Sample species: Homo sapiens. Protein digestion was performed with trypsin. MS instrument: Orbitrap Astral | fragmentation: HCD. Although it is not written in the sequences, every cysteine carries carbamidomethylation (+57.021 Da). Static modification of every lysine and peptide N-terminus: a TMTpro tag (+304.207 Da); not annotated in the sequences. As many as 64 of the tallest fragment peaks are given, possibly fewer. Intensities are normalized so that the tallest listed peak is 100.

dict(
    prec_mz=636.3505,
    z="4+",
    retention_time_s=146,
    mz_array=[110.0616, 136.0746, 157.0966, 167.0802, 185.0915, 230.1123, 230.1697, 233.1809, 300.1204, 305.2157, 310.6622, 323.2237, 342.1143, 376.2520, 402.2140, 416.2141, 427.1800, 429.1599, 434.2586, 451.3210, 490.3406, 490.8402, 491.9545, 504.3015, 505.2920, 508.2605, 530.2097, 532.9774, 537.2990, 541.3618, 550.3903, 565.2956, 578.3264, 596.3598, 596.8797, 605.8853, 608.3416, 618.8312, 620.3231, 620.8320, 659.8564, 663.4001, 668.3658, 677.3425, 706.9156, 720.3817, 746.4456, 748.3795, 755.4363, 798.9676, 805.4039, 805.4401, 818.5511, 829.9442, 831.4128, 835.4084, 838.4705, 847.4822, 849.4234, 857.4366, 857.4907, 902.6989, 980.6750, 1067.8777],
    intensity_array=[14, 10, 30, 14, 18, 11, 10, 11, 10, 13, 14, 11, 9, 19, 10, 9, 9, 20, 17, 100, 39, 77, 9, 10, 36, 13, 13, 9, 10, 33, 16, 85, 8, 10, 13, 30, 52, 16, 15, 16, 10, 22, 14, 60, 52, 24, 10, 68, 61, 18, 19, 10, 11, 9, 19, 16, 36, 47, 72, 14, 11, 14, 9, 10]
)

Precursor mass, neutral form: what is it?
Neutral mass = 4 × (m/z − 1.00728) = 2541.373 Da.

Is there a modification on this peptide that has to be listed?
Yes, as follows: deamidation on N11.

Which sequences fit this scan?
AEDGATPSPSN(+0.98)ETPKK
ID confidence: 0.99

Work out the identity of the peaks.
{"157.0966": "PS-CO internal", "167.0802": "PS-H2O internal", "185.0915": "PS internal", "230.1123": "GAT internal", "300.1204": "PSN(+0.98) internal", "305.2157": "cleaved tag", "376.2520": "b1+", "429.1599": "PSN(+0.98)E internal", "451.3210": "y1+", "490.8402": "y3++", "505.2920": "b2+", "530.2097": "PSN(+0.98)ET internal", "532.9774": "y9+++", "541.3618": "y4++", "596.8797": "y5-H2O++", "605.8853": "y5++", "620.3231": "b3+", "663.4001": "y6++", "677.3425": "b4+", "706.9156": "y7++", "720.3817": "a5+", "746.4456": "y8-H2O++", "748.3795": "b5+", "755.4363": "y8++", "798.9676": "y9++", "831.4128": "b6-H2O+", "838.4705": "y10-H2O++", "847.4822": "y10++", "849.4234": "b6+", "980.6750": "y3+"}

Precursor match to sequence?
By calculation the m/z is 636.3509, which means an error of -0.6 ppm.

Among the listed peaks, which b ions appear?
b1, b2, b3, b4, b5 and b6.